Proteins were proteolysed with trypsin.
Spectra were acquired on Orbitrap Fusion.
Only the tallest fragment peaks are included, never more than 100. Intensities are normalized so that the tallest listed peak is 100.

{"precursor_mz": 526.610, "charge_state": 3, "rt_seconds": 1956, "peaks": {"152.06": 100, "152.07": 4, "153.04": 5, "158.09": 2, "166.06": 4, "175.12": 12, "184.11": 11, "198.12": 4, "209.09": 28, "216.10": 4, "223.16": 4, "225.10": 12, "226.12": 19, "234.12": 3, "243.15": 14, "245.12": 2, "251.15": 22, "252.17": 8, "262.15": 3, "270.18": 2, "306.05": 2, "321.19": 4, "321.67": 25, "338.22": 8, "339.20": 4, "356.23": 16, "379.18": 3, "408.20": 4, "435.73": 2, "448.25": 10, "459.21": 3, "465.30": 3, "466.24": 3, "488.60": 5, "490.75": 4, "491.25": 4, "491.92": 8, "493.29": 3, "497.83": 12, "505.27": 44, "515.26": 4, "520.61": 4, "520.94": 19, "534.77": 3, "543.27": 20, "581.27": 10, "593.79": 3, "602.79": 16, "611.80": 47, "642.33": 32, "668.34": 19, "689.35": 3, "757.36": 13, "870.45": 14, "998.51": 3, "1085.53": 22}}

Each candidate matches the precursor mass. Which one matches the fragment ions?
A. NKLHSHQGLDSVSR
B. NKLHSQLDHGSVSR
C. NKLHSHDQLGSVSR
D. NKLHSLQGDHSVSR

B

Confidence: 0.99
What each peak is: 158.09 = y(1)-NH3 | 175.12 = y(1) | 216.10 = internal SQ | 223.16 = internal LH-CO | 225.10 = internal HS | 226.12 = b(2)-NH3 | 243.15 = b(2) | 245.12 = y(2)-NH3 | 251.15 = internal LH | 262.15 = y(2) | 321.67 = y(6) 2+ | 338.22 = b(3)-H2O | 339.20 = b(3)-NH3 | 356.23 = b(3) | 379.18 = y(7) 2+ | 408.20 = y(11) 3+ | 435.73 = y(8) 2+ | 448.25 = y(4) | 465.30 = a(4) | 466.24 = internal LHSQ | 488.60 = y(13) 3+ | 490.75 = y(9)-H2O 2+ | 491.25 = y(9)-NH3 2+ | 493.29 = b(4) | 505.27 = y(5) | 520.61 = parent-H2O 3+ | 520.94 = parent-NH3 3+ | 534.77 = y(10)-NH3 2+ | 543.27 = y(10) 2+ | 602.79 = y(11)-H2O 2+ | 611.80 = y(11) 2+ | 642.33 = y(6) | 668.34 = y(12) 2+ | 757.36 = y(7) | 870.45 = y(8) | 998.51 = y(9) | 1085.53 = y(10)